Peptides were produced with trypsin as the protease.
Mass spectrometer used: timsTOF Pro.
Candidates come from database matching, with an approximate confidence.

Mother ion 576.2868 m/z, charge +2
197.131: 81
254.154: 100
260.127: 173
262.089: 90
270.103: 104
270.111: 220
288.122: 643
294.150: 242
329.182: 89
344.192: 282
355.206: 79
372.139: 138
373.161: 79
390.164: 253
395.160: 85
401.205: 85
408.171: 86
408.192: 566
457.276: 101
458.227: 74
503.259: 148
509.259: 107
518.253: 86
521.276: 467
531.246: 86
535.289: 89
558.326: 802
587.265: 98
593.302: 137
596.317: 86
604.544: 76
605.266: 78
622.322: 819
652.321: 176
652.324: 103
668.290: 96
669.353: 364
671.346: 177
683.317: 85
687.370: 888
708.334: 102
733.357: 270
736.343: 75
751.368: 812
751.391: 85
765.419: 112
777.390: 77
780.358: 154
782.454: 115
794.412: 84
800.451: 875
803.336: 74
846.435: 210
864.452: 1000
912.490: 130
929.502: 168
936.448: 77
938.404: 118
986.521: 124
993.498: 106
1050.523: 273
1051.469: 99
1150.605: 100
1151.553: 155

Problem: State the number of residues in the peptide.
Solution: 10 amino acid residues.

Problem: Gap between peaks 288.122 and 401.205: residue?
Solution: Gap: 113.083 | Match: leucine or isoleucine (L/I) | Residue mass: 113.084

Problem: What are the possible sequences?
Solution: TGELETLNM[+15.9949]K - very high

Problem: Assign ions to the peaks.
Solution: a_3 (260.127), b_3-H2O (270.111), b_3 (288.122), y_2 (294.150), internal TLN (329.182), y_3-CH4SO (344.192), b_4 (401.205), y_3 (408.192), y_4-CH4SO (457.276), internal ETLN (458.227), y_4 (521.276), y_5-CH4SO (558.326), y_5 (622.322), y_6-CH4SO (687.370), y_6-H2O (733.357), y_6 (751.368), y_7-CH4SO (800.451), y_7-H2O (846.435), y_7 (864.452), y_8-CH4SO (929.502), y_9-CH4SO (986.521), y_8 (993.498), y_9 (1050.523)

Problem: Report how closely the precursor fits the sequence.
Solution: +4.4 ppm, based on a calculated m/z of 576.2843.

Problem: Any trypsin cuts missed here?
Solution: Missed cleavages: none.

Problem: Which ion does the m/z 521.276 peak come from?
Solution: The peak at m/z 521.276 is y_4: the last 4 residues (LNMK), charge 1+.

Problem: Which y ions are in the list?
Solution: y2, y3, y4, y5, y6, y7, y8 and y9.